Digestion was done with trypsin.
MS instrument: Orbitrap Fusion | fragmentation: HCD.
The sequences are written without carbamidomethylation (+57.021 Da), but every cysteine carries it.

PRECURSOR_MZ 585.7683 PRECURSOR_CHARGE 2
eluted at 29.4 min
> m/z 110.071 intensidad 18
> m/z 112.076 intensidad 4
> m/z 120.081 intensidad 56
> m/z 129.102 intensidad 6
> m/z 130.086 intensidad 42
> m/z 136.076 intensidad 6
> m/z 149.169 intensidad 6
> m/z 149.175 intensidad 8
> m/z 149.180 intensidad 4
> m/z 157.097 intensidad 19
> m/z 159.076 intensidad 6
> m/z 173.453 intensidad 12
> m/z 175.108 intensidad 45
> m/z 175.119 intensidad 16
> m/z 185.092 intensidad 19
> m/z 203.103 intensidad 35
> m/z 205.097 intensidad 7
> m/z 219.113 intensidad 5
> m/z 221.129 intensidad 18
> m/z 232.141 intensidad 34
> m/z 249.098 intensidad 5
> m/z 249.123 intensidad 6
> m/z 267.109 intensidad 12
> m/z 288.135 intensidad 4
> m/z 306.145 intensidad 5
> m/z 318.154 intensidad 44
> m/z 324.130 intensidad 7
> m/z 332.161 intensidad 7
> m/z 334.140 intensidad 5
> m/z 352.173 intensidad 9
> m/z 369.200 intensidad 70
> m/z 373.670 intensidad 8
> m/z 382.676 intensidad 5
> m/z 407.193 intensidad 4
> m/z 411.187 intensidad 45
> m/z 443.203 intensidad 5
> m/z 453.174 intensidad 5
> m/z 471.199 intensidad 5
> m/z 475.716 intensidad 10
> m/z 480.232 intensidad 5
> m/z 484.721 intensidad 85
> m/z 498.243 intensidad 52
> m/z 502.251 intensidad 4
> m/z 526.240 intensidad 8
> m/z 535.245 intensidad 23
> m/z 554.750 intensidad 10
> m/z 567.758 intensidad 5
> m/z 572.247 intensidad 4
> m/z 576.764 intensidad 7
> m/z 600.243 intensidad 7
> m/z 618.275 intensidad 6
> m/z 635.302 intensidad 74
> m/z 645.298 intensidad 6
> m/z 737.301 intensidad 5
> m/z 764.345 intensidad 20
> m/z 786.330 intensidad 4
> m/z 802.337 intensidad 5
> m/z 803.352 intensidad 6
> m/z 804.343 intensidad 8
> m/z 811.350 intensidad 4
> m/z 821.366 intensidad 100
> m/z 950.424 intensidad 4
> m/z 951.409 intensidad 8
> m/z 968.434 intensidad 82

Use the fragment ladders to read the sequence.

The precursor's neutral mass is 1169.522 Da, given m/z 585.7683 and charge 2+.

With water plus a proton (19.018) as the starting point, the y ladder from the C-terminus reads:
y1 175.119: +156.101 = R
y2 232.141: +57.022 = G
y3 369.200: +137.059 = H
y4 498.243: +129.043 = E
y5 635.302: +137.059 = H
y6 764.345: +129.043 = E
y7 821.366: +57.021 = G
y8 968.434: +147.068 = F
From the final y ion to the whole peptide (MH+): 202.10 = perhaps A + M, or T + T (order unknown)

b series from the N-terminal end, starting value H+ (1.007):
b2 203.103: +202.096 = perhaps A + M, or T + T (order unknown)
b4 407.193: +204.090 = perhaps F + G (order unknown)
b 802.337: +395.144 = an unread stretch
(MH+ - H2O) less the final b ion: 350.18 = an unread stretch

That gives {202.096}FGEHEHGR; these steps do not settle the rest.

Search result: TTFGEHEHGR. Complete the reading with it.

The gap of 202.096 is TT, calculated 202.095.
Calculated mass 1169.521 Da; observed 1169.522 Da.

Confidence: 99%
Peaks accounted for:
mz,ion
110.071,imm H
120.081,imm F
175.108,a2
175.119,y1
185.092,b2-H2O
203.103,b2
205.097,int(FG)
221.129,int(TF-CO)
232.141,y2
249.098,int(EH-H2O)
249.123,int(TF)
267.109,int(EH)
288.135,int(TFG-H2O)
306.145,int(TFG)
318.154,y5++
324.130,int(GEH)
332.161,b3-H2O
334.140,int(FGE)
352.173,y3-NH3
369.200,y3
373.670,y6-H2O++
382.676,y6++
407.193,b4
411.187,y7++
453.174,int(GEHE)
471.199,int(FGEH)
475.716,y8-H2O++
480.232,y4-H2O
484.721,y8++
498.243,y4
526.240,y9-H2O++
535.245,y9++
576.764,precursor-H2O++
618.275,y5-NH3
635.302,y5
764.345,y6
802.337,b7
803.352,y7-H2O
804.343,y7-NH3
821.366,y7
950.424,y8-H2O
951.409,y8-NH3
968.434,y8